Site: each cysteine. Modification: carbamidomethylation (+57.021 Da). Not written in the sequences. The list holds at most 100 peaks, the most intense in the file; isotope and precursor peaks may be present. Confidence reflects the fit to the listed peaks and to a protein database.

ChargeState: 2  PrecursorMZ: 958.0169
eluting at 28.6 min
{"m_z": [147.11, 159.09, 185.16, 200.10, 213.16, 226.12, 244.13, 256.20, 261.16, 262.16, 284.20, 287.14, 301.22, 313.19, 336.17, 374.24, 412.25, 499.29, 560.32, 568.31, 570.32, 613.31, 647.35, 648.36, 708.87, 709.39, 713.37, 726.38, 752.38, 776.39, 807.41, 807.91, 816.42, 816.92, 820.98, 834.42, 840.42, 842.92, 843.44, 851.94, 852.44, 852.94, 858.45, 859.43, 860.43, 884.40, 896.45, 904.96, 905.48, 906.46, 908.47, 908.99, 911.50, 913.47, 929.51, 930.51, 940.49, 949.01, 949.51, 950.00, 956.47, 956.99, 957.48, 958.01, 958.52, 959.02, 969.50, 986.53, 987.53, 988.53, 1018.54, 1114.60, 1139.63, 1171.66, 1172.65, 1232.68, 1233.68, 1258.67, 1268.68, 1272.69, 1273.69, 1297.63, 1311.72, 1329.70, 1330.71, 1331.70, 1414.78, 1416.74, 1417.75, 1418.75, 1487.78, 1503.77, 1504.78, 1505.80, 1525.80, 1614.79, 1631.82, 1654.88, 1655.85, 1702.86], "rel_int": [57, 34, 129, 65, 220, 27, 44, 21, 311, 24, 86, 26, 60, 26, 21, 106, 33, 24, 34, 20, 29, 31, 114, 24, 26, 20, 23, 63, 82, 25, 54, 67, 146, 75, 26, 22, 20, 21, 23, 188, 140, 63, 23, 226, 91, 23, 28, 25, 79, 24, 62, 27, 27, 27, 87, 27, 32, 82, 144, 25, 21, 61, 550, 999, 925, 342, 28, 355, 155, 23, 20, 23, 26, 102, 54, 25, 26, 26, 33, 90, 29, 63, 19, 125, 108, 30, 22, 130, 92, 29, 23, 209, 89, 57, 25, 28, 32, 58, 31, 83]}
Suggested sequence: VLAQSSGTGKPLESWINK [confident, 99%]
Monoisotopic mass: 1914.0211 Da; Intensity explained: 77%; Protein: mRNA-decapping enzyme 1B (DCP1B, Q8IZD4); Position in protein: 479-496; Taxon: Homo sapiens; Measured neutral mass: 1914.019 Da; Order not shown by the fragments: G9-K10, P11-L12
What each peak is: prec++ 958.01, prec++ iso1 958.52, y8 986.53, prec++ iso2 959.02, y2 261.16, b2 213.16, y14 1503.77, y16++ 851.94, y8 iso1 987.53, y15++ 816.42, prec-NH3++ 949.51, y16++ iso1 852.44, y13 1416.74, a2 185.16, y12 1329.70, y5 647.35, y12 iso1 1330.71, y3 374.24, y10 1171.66, y11 1272.69, y14 iso1 1504.78, b10 929.51, b3 284.20, y16 1702.86, prec-H2O++ 949.01, y14++ 752.38, y15++ iso1 816.92, y15-NH3++ 807.91, int. AQ 200.10, b8-H2O 726.38, y16++ iso2 852.94, y17++ 908.47, b16 1654.88, y1 147.11, y10 iso1 1172.65, y15-H2O++ 807.41, y2-NH3 244.13, immonium W 159.09, y4 560.32, b13 1268.68, b4 412.25, y15 1631.82, b12++ 570.32, y11 iso1 1273.69, y15-NH3 1614.79, y8-NH3 969.50, b10-H2O 911.50, b10 iso1 930.51, int. LAQ 313.19, y13++ 708.87, b12 1139.63, int. AQS 287.14, y6 776.39, b5 499.29, y5 iso1 648.36, y2 iso1 262.16, y16-NH3++ 843.44, y8 iso2 988.53, a3 256.20, y16-H2O++ 842.92, b6-H2O 568.31, y12-H2O 1311.72

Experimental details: The sample derives from Homo sapiens. Sample conditions: run type: fraction series; strain: Hep3B; material: cells; health: hepatocellular carcinoma; method: Q Exactive, data-dependent LC-MS/MS; fraction: fraction 13. Fragmented using HCD.